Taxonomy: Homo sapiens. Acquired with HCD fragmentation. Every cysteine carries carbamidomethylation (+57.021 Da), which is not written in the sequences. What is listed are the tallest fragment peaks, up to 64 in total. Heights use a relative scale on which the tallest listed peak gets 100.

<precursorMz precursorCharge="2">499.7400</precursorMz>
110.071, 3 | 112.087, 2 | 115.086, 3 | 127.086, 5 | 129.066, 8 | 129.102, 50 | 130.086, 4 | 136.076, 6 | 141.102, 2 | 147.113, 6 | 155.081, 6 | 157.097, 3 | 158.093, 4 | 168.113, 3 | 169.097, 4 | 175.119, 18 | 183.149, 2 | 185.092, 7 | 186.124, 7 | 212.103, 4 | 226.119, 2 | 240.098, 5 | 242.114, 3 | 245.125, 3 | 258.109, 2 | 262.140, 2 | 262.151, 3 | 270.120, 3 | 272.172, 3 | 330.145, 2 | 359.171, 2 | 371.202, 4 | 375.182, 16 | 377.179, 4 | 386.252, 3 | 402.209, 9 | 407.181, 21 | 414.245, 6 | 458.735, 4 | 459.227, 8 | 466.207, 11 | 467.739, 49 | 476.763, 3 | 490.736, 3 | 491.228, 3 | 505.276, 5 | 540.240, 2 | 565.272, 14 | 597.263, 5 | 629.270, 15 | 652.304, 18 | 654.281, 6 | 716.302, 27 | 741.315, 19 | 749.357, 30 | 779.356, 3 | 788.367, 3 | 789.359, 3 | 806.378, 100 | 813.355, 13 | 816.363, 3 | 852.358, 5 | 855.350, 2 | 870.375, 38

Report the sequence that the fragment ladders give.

Precursor: m/z 499.7400; charge: 2+; neutral mass: 997.465 Da.

In the y series, reading runs from the C-terminus and begins at water plus a proton (19.018):
y1 175.119: +156.101 = R
y2 262.151: +87.032 = S
y4 466.207: +204.056 = possibly G + M(+15.99) (order not shown)
y5 629.270: +163.063 = Y
y6 716.302: +87.032 = S
y7 813.355: +97.053 = P
y8 870.375: +57.020 = G
Remainder from the last y ion to MH+: 128.10 = K

So far the sequence reads KGPSY(204.056 Da)SR, with masses in place of the unread parts.

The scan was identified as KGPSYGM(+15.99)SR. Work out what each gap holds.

GM(+15.99) weighs 204.057, for the gap of 204.056.
The peptide's calculated mass is 997.465 Da.

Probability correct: 99%
Marked peaks: {"y8-CH4SO": 806.378, "prec-CH4SO++": 467.739, "y8": 870.375, "y7-CH4SO": 749.357, "y6": 716.302, "y7++": 407.181, "y6-CH4SO": 652.304, "y1": 175.119, "y7-CH4SO++": 375.182, "y5": 629.270, "y5-CH4SO": 565.272, "y7": 813.355, "y4": 466.207, "y4-CH4SO": 402.209, "b2": 186.124, "imm. Y": 136.076, "y8-H2O": 852.358, "b2-NH3": 169.097, "y1-NH3": 158.093, "y2-NH3": 245.125, "int(GPS)": 242.114, "b2-H2O": 168.113, "y2": 262.151, "prec-NH3++": 491.228, "prec-H2O++": 490.736, "imm. R-NH3": 112.087}